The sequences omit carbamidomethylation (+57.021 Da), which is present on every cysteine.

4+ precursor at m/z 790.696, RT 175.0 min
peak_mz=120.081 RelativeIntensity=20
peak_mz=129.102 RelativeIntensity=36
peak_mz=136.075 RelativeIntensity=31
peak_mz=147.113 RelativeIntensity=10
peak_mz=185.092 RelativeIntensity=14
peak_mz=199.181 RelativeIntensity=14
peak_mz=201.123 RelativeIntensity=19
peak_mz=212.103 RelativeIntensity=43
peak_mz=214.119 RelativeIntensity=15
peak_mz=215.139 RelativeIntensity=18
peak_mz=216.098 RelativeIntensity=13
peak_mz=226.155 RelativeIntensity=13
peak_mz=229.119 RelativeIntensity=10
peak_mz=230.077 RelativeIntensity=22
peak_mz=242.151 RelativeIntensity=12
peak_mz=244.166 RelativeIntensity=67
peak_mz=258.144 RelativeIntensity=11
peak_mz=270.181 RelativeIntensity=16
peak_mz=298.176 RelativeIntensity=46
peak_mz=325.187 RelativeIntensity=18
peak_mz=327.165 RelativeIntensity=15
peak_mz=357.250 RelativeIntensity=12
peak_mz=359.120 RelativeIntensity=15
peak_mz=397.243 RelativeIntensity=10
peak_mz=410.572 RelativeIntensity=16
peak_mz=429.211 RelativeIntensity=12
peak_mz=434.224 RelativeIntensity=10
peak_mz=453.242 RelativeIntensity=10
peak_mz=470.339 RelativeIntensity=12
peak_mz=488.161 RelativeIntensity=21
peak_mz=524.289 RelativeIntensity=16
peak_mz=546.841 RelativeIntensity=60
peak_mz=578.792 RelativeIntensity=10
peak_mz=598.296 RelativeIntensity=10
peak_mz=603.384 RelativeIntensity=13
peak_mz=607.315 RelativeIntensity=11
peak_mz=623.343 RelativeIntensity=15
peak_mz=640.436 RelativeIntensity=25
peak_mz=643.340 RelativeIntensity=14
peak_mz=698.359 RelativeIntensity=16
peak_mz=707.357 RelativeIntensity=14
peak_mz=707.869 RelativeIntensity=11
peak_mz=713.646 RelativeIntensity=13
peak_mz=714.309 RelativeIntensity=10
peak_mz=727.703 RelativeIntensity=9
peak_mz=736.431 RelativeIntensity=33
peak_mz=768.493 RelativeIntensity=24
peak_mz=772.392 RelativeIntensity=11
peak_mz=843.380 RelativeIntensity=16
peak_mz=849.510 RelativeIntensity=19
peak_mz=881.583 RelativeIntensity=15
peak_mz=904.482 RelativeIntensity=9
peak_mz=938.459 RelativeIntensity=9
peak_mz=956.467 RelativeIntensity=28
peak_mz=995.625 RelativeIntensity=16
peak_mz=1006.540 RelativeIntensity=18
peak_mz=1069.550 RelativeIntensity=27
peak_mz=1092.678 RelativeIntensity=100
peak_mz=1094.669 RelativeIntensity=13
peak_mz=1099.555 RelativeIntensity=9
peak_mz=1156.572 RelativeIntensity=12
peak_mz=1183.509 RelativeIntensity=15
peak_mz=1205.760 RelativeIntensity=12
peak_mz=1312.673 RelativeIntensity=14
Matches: {"NDEELNKLLSGVTISQGGVLPNIQAVLLPK": "99%"}
Mods: none
Chemical formula: C140H239N37O45
Cleavages seen: 19 of 29
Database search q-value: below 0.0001
Source protein: Histone H2A (DPMN_141192, A0A9D4G971)
Position in protein: 89-118
Measured neutral mass: 3158.755 Da
Interpreted peaks: 129.102: y1-H2O, 147.113: y1, 201.123: int. LS, 212.103: int. PN, 214.119: int. GGV, 215.139: int. TI, 216.098: int. SQ, 226.155: y2-H2O, 230.077: b2, 242.151: int. IQ, 244.166: y2, 258.144: int. LSG, 270.181: int. GVL, 325.187: int. LPN, 357.250: y3, 359.120: b3, 453.242: int. PNIQ, 470.339: y4, 488.161: b4, 546.841: y10²⁺, 578.792: b10²⁺, 598.296: b11-H2O²⁺, 603.384: y11²⁺, 640.436: y6, 698.359: b13-H2O²⁺, 707.357: b13²⁺, 768.493: y7, 843.380: b7, 881.583: y8, 938.459: b8-H2O, 956.467: b8, 995.625: y9, 1069.550: b9, 1092.678: y10, 1156.572: b10, 1205.760: y11, 1312.673: b12

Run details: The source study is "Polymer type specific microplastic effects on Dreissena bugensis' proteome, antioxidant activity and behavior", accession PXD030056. Derived from Dreissena rostriformis bugensis. Experimental condition: material: digestive gland. The proteins had been digested by trypsin. Tandem mass spectra were obtained on Q Exactive HF-X.